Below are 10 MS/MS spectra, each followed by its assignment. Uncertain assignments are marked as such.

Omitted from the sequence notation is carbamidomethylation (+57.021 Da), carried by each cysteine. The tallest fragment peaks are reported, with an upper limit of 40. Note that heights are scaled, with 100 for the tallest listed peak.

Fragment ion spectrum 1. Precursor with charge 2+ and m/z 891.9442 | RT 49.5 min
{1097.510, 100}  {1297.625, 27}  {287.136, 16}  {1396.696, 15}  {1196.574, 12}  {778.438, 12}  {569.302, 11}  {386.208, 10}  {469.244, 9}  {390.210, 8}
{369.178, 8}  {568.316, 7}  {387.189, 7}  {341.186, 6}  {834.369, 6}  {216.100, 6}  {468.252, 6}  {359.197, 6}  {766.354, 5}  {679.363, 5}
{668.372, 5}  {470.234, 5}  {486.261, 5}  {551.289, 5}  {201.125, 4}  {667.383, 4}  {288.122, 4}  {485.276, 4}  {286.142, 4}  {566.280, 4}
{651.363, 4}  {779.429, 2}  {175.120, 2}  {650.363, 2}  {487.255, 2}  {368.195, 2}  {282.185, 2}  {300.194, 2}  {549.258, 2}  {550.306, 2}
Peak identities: 175.120 [y1 +R], 390.210 [y3 +SQ], 766.354 [y6 +FND], 1097.510 [y9 +PAY], 549.258 [y9^2+], 1196.574 [y10 +V], 1297.625 [y11 +T], 1396.696 [y12 +V], 216.100 [b2 +TN], 287.136 [b3 +A], 386.208 [b4 +V], 485.276 [b5 +V], 368.195 [b4-H2O], 369.178 [b4-NH3], 468.252 [b5-NH3], 568.316 [b6-H2O], 569.302 [b6-NH3], 667.383 [b7-H2O], 668.372 [b7-NH3], 201.125 [int VT], 282.185 [int VVT-H2O], 300.194 [int VVT]
Rank 1: TNAVVTVPAYFNDSQR picked at isotope +1 70%; TN[+0.9840]AVVTVPAYFNDSQR 20%
The 1 Da shift has two readings: isotope or deamidation.
Source protein: Heat shock cognate 71 kDa protein (HSPA8, P11142); Location: 140-155; Taxon: Homo sapiens; Precursor neutral mass: 1781.874 Da (M+1 peak)

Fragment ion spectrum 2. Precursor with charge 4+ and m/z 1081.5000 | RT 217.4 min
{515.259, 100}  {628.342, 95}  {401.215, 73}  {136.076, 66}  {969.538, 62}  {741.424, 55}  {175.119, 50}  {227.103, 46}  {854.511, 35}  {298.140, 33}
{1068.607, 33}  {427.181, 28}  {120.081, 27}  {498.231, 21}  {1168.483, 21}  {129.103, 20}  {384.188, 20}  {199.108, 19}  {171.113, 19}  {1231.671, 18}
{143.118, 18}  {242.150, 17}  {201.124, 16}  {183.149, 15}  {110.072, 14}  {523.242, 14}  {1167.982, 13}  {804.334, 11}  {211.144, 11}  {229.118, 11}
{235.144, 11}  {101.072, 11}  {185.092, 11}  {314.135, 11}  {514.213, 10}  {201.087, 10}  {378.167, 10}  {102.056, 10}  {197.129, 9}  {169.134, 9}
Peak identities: 175.119 [y1 +R], 401.215 [y3 +PE], 515.259 [y4 +N], 628.342 [y5 +L], 741.424 [y6 +L], 854.511 [y7 +L], 969.538 [y8 +D], 1068.607 [y9 +V], 1231.671 [y10 +Y], 384.188 [y3-NH3], 498.231 [y4-NH3], 1167.982 [b18-H2O^2+], 129.103 [a1], 185.092 [int SP], 199.108 [int PE-CO], 201.124 [int LD-CO], 227.103 [int PE], 229.118 [int LD], 378.167 [int YVD], 101.072 [immonium Q], 102.056 [immonium E], 110.072 [immonium H], 120.081 [immonium F], 136.076 [immonium Y], 1168.483 [b18-H2O^2+ 13C]
Rank 1: [+43.0058]-IDWARYDDSRDHFCELDDERSPAAQYVDLLLNPER 90%
Molecular formula: C186H276N54O64S; Error: -0.3 ppm; Source protein: ERO1-like protein beta (ERO1B, Q86YB8); Location: 152-186; Taxon: Homo sapiens; Precursor neutral mass: 4321.971 Da

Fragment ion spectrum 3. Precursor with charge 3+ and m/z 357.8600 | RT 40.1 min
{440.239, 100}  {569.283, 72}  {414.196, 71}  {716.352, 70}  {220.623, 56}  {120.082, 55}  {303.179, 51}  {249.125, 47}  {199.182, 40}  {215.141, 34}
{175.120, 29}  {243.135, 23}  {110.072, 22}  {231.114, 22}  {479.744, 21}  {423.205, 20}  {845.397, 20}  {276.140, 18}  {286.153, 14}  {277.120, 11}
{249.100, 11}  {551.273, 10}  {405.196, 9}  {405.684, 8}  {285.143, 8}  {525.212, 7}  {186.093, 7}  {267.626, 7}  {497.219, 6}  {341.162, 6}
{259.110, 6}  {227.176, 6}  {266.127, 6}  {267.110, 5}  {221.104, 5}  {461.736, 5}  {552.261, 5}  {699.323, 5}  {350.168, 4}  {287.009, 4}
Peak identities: 175.120 [y1 +R], 303.179 [y2 +Q], 440.239 [y3 +H], 220.623 [y3^2+], 569.283 [y4 +E], 285.143 [y4^2+], 716.352 [y5 +F], 845.397 [y6 +E], 423.205 [y6^2+], 479.744 [y7^2+ +L], 227.176 [b2 +LL], 286.153 [y2-NH3], 551.273 [y4-H2O], 552.261 [y4-NH3], 276.140 [y4-H2O^2+], 699.323 [y5-NH3], 350.168 [y5-NH3^2+], 414.196 [y6-H2O^2+], 199.182 [a2], 215.141 [int LE-CO], 243.135 [int LE], 249.100 [int EH-H2O], 249.125 [int EF-CO], 259.110 [int EF-H2O], 266.127 [int HQ], 267.110 [int EH], 277.120 [int EF], 110.072 [immonium H], 120.082 [immonium F]
Rank 1: LLEFEHQR 99%
Molecular formula: C48H74N14O14; Error: +6.8 ppm; Source protein: Neutral alpha-glucosidase AB (GANAB, Q14697); Location: 175-182; Taxon: Homo sapiens; Precursor neutral mass: 1070.558 Da

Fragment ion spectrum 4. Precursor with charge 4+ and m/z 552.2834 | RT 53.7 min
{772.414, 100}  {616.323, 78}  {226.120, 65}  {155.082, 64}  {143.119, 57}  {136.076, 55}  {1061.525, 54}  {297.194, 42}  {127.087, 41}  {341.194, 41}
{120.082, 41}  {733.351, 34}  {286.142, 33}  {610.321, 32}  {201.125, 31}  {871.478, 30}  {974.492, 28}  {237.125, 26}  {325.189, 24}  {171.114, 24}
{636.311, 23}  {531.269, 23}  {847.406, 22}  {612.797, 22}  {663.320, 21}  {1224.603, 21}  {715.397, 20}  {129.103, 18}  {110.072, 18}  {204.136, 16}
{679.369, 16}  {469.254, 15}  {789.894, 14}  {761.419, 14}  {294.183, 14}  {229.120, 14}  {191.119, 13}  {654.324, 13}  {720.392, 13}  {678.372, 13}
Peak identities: 204.136 [y2 +GK], 341.194 [y3 +H], 469.254 [y4 +Q], 616.323 [y5 +F], 715.397 [y6 +V], 772.414 [y7 +G], 871.478 [y8 +V], 325.189 [b4], 129.103 [y1-H2O], 733.351 [y13-H2O^2+], 297.194 [a4], 286.142 [int GID], 110.072 [immonium H], 120.082 [immonium F], 136.076 [immonium Y]
Rank 1: PAVGIDLGTTYSCVGVFQHGK 90%
Molecular formula: C98H152N26O30S; Error: +7.1 ppm; Source protein: Heat shock cognate 71 kDa protein (HSPA8, P11142); Location: 5-25; Taxon: Homo sapiens; Precursor neutral mass: 2205.104 Da

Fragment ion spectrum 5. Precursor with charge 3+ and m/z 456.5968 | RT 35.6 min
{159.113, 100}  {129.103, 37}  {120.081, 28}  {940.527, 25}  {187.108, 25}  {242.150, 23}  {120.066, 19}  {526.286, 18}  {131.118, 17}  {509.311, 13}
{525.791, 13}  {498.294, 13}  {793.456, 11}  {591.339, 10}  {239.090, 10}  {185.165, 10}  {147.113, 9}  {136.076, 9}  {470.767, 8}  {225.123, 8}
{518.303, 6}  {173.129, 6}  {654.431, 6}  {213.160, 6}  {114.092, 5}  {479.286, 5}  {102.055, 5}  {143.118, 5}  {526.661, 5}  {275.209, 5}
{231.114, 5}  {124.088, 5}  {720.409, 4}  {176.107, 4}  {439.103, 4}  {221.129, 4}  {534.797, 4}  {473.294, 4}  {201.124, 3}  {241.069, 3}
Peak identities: 147.113 [y1 +K], 275.209 [y2 +K], 509.311 [y4 +SF], 793.456 [y7 +GNI], 940.527 [y8 +F], 470.767 [y8^2+], 534.797 [y9^2+ +Q], 591.339 [y10^2+ +L], 187.108 [b2 +SV], 129.103 [y1-H2O], 525.791 [y9-H2O^2+], 526.286 [y9-NH3^2+], 159.113 [a2], 173.129 [int IS-CO], 185.165 [int VL-CO], 201.124 [int IS], 213.160 [int VL], 242.150 [int LQ], 120.081 [immonium F]
Rank 1: SVLQFGNISFKK 99%
Molecular formula: C64H102N16O17; Error: +5.6 ppm; Source protein: Myosin-10 (MYH10, P35580); Location: 352-363; Taxon: Homo sapiens; Precursor neutral mass: 1366.769 Da

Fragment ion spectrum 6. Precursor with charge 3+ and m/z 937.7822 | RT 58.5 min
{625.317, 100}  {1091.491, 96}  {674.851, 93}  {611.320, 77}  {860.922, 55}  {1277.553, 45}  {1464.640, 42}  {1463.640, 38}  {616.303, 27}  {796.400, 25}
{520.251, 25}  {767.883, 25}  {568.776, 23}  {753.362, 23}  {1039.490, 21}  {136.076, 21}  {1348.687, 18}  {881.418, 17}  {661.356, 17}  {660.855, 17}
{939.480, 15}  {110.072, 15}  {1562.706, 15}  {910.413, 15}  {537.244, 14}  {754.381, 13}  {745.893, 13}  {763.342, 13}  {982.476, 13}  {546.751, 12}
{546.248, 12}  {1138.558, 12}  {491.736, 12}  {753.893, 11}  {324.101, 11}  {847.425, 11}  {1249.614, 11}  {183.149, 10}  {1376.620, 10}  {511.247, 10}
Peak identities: 537.244 [y4], 1091.491 [y10], 546.248 [y10^2+], 1277.553 [y12 +GE], 1463.640 [y13 +W], 1562.706 [y14 +V], 616.303 [b6], 753.362 [b7 +H], 881.418 [b8 +Q], 982.476 [b9 +T], 491.736 [b9^2+], 1039.490 [b10 +G], 520.251 [b10^2+], 568.776 [b11^2+ +P], 1249.614 [b12 +I], 625.317 [b12^2+], 1348.687 [b13 +V], 674.851 [b13^2+], 767.883 [b14^2+ +W], 796.400 [b15^2+ +G], 860.922 [b16^2+ +E], 511.247 [b10-H2O^2+], 110.072 [immonium H], 136.076 [immonium Y], 546.751 [y10^2+ 13C], 1464.640 [y13 13C]
Rank 1: SGTRVDHQTGPIVWGEPGTNGQHAFY 90%
Molecular formula: C124H179N37O39; Error: +3.1 ppm; Source protein: Glucose-6-phosphate isomerase (GPI, P06744); Location: 367-392; Taxon: Homo sapiens; Precursor neutral mass: 2810.325 Da

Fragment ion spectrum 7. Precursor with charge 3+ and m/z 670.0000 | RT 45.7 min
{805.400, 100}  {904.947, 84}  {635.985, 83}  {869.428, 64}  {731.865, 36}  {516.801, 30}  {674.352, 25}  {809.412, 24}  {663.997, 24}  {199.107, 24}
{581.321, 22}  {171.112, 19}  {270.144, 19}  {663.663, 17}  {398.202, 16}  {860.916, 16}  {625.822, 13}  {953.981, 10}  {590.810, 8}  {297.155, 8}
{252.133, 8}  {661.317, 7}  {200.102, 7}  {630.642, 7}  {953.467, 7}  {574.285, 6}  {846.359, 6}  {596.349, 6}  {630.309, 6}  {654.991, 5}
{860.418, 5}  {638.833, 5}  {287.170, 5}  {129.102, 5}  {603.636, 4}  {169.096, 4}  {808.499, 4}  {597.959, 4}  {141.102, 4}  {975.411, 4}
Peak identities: 199.107 [b2 +TP], 270.144 [b3 +A], 398.202 [b4 +Q], 846.359 [b8], 975.411 [b9 +E], 860.916 [y16-H2O^2+], 252.133 [b3-H2O], 171.112 [a2], 663.997 [p-H2O^3+]
Rank 1: TPAQFDADELRAAM[+15.9949]KGLGT 90%
Molecular formula: C85H138N24O30S; Error: +2.5 ppm; Source protein: Annexin A1 (ANXA1, P04083); Location: 114-132; Taxon: Homo sapiens; Precursor neutral mass: 2006.978 Da

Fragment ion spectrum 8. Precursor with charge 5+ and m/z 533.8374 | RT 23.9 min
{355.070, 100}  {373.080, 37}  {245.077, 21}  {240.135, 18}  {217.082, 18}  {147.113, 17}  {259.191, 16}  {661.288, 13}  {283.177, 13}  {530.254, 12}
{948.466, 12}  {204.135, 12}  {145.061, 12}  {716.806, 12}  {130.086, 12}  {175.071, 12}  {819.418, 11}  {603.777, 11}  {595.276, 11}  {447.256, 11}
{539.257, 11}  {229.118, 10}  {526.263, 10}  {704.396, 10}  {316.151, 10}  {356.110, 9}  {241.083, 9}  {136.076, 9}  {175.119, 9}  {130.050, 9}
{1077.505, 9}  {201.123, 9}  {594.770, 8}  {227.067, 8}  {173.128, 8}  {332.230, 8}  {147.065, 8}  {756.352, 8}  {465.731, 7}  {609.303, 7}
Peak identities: 147.113 [y1 +K], 204.135 [y2 +G], 332.230 [y3 +K], 447.256 [y4 +D], 704.396 [y6 +EK], 819.418 [y7 +D], 948.466 [y8 +E], 1077.505 [y9 +E], 539.257 [y9^2+], 603.777 [y10^2+ +E], 661.288 [y11^2+ +D], 145.061 [b2 +GS], 130.086 [y1-NH3], 465.731 [y8-H2O^2+], 530.254 [y9-H2O^2+], 594.770 [y10-H2O^2+], 716.806 [y12-H2O^2+], 240.135 [b3-H2O], 283.177 [int PGK], 316.151 [int SLD], 526.263 [int PGKQD], 595.276 [y10-H2O^2+ 13C]
Rank 1: GSLDSPGKQDTEEDEEEDEKDKGK 90%
Molecular formula: C106H169N29O51; Error: -0.6 ppm; Source protein: Nuclear migration protein nudC (NUDC, Q9Y266); Location: 135-158; Taxon: Homo sapiens; Precursor neutral mass: 2664.151 Da

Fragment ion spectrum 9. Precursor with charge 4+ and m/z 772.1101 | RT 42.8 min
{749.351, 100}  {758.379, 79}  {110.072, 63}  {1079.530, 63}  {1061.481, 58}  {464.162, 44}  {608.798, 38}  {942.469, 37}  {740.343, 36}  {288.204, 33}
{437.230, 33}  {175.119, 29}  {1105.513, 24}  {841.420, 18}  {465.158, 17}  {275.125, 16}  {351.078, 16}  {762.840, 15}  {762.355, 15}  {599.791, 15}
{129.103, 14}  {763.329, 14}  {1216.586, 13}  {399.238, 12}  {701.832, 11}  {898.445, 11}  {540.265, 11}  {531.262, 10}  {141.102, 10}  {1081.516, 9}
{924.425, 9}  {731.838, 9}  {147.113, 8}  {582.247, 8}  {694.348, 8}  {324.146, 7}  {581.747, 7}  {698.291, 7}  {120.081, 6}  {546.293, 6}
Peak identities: 175.119 [y1 +R], 288.204 [y2 +L], 694.348 [y5 +YNE], 841.420 [y6 +F], 942.469 [y7 +T], 1079.530 [y8 +H], 540.265 [y8^2+], 1216.586 [y9 +H], 608.798 [y9^2+], 701.832 [y10^2+ +W], 758.379 [y11^2+ +I], 399.238 [y3-H2O], 531.262 [y8-H2O^2+], 599.791 [y9-H2O^2+], 749.351 [b7-NH3], 275.125 [int HH], 324.146 [int WH], 437.230 [int IWH], 110.072 [immonium H], 120.081 [immonium F]
Rank 1: EHGIITN[+0.9840]WDDMEKIWHHTFYNELR 85%
Molecular formula: C140H197N37O41S; Error: -2.4 ppm; Precursor neutral mass: 3084.411 Da

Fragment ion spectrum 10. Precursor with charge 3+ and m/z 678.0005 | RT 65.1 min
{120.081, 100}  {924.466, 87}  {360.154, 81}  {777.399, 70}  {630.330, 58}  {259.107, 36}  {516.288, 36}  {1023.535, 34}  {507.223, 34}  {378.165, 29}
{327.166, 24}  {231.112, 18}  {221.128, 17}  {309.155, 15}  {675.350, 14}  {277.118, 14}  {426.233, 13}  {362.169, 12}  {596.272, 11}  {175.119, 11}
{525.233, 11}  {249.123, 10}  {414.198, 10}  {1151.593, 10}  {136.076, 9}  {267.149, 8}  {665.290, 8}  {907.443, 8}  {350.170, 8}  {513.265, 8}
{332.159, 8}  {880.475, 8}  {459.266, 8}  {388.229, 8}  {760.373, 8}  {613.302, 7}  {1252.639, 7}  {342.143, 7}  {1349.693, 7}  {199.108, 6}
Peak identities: 175.119 [y1 +R], 388.229 [y3 +NV], 459.266 [y4 +A], 516.288 [y5 +G], 630.330 [y6 +N], 777.399 [y7 +F], 924.466 [y8 +F], 1023.535 [y9 +V], 1151.593 [y10 +Q], 1252.639 [y11 +T], 1349.693 [y12 +P], 675.350 [y12^2+], 277.118 [b2 +[+42.0106]-SF], 378.165 [b3 +T], 525.233 [b4 +F], 596.272 [b5 +A], 613.302 [y6-NH3], 760.373 [y7-NH3], 907.443 [y8-NH3], 259.107 [b2-H2O], 360.154 [b3-H2O], 507.223 [b4-H2O], 665.290 [b6-H2O], 249.123 [a2], 350.170 [a3], 199.108 [int PT], 309.155 [int PTQ-H2O], 327.166 [int PTQ], 414.198 [int SPTQ], 426.233 [int PTQV], 120.081 [immonium F]
Rank 1: [+42.0106]-SFTFASPTQVFFNGANVR 99%
Molecular formula: C94H134N24O27; Error: -2.6 ppm; Source protein: ATP synthase F(1) complex subunit delta, mitochondrial (ATP5F1D, P30049); Location: 39-56; Taxon: Homo sapiens; Precursor neutral mass: 2030.980 Da

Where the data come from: Sample: Homo sapiens. Fragmentation was done with HCD.